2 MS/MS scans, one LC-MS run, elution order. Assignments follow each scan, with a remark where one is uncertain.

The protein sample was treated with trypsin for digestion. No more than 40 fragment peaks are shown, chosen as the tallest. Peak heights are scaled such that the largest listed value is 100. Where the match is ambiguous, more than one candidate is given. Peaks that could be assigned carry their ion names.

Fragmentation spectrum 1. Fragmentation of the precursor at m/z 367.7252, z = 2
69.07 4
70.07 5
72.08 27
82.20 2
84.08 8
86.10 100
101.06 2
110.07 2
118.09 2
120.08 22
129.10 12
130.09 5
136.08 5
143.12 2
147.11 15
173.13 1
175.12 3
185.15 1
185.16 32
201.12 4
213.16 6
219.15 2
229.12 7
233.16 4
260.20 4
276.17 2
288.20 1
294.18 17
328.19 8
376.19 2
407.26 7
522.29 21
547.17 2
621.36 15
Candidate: unassigned

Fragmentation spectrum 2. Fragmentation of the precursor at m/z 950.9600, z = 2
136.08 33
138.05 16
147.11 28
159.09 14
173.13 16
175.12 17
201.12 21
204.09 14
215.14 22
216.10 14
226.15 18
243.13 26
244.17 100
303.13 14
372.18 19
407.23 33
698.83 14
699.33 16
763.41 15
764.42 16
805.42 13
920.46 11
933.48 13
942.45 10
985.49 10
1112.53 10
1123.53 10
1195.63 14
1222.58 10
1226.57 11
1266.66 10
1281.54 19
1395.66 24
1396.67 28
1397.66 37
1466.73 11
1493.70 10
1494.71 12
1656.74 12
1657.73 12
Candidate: not identified